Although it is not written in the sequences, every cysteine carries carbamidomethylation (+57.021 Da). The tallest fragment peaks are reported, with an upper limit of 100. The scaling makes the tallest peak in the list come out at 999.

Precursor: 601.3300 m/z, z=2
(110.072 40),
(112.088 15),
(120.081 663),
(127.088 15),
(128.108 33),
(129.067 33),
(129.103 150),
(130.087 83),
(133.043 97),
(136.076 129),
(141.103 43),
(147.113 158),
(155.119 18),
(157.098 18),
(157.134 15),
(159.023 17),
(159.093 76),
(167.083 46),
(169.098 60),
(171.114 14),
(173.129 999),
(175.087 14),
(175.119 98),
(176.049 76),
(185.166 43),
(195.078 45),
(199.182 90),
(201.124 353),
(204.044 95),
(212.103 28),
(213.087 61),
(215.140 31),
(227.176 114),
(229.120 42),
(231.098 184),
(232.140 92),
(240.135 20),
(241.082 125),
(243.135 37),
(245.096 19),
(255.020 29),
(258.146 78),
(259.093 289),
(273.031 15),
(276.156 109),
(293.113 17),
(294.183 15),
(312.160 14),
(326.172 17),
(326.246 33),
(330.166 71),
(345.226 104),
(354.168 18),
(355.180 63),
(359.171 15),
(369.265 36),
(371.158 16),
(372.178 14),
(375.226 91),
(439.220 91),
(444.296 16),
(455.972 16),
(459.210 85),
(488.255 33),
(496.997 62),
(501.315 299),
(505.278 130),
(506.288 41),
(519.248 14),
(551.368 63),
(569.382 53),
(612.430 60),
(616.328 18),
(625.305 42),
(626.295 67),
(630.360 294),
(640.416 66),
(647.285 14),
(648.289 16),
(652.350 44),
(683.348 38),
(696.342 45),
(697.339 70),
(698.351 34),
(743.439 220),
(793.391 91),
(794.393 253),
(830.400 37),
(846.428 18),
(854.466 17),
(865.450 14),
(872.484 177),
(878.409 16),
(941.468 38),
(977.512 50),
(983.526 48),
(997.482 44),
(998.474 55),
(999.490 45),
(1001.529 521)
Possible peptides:
1) TVEEIEGVLGR 90%
Theoretical neutral mass: 1200.6350 Da
Intensity explained: 39%
Cleavages seen: 9 of 10
Source protein: Colorectal mutant cancer protein (MCC, P23508)
Precursor neutral mass: 1200.645 Da
Residues the ladder does not order: T1-V2
Annotated peaks: 175.119 = y1 | 232.140 = y2 | 345.226 = y3 | 444.296 = y4 | 501.315 = y5 | 630.360 = y6 | 743.439 = y7 | 872.484 = y8 | 1001.529 = y9 | 201.124 = b2 | 330.166 = b3 | 459.210 = b4 | 983.526 = y9-H2O | 173.129 = a2 | 354.168 = int. EEI-H2O | 372.178 = int. EEI | 112.088 = Imm-R-NH3

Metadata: Taxonomy: Homo sapiens. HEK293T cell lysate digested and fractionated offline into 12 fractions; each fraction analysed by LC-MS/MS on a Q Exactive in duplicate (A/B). Experimental condition: strain: HEK293T; material: cells; method: Q Exactive, data-dependent MS/MS. Digested with trypsin. The method of fragmentation was HCD.